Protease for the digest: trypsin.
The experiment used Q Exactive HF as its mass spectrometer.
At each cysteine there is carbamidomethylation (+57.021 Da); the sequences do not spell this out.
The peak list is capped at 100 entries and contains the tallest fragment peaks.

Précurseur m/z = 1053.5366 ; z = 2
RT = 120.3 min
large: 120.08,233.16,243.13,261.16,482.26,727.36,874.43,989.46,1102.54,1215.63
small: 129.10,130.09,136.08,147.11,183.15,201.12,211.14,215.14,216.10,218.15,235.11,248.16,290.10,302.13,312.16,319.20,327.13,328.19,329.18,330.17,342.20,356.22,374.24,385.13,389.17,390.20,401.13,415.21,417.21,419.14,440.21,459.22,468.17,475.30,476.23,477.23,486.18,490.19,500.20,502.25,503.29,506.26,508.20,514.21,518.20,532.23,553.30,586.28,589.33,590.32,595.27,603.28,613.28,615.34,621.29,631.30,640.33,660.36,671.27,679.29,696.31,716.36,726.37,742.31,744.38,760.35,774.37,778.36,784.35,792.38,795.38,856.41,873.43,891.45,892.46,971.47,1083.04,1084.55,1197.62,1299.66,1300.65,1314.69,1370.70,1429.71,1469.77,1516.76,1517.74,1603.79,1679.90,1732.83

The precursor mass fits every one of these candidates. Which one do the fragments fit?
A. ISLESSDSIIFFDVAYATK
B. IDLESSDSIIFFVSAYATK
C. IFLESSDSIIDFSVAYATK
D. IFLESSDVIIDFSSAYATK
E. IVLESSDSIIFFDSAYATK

Pick D, IFLESSDVIIDFSSAYATK. Matched b and y fragment ions: 6 for A, 7 for B, 15 for C, 22 for D and 7 for E.

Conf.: confident, 99%
Peaks accounted for: 120.08 imm. F; 129.10 y1-H2O; 130.09 y1-NH3; 136.08 imm. Y; 147.11 y1; 215.14 LE-CO internal; 233.16 a2; 235.11 FS internal; 243.13 LE internal; 248.16 y2; 261.16 b2; 290.10 SSD internal; 302.13 SDV internal; 312.16 LES-H2O internal; 319.20 y3; 328.19 DVI internal; 330.17 LES internal; 342.20 IID internal; 374.24 b3; 389.17 SSDV internal; 390.20 FLE internal; 419.14 ESSD internal; 477.23 FLES internal; 482.26 y4; 503.29 b4; 553.30 y5; 590.32 b5; 640.33 y6; 727.36 y7; 774.37 b7-H2O; 792.38 b7; 856.41 y8-H2O; 873.43 b8-H2O; 874.43 y8; 891.45 b8; 989.46 y9; 1102.54 y10; 1197.62 y11-H2O; 1215.63 y11; 1314.69 y12; 1429.71 y13; 1516.76 y14; 1603.79 y15; 1732.83 y16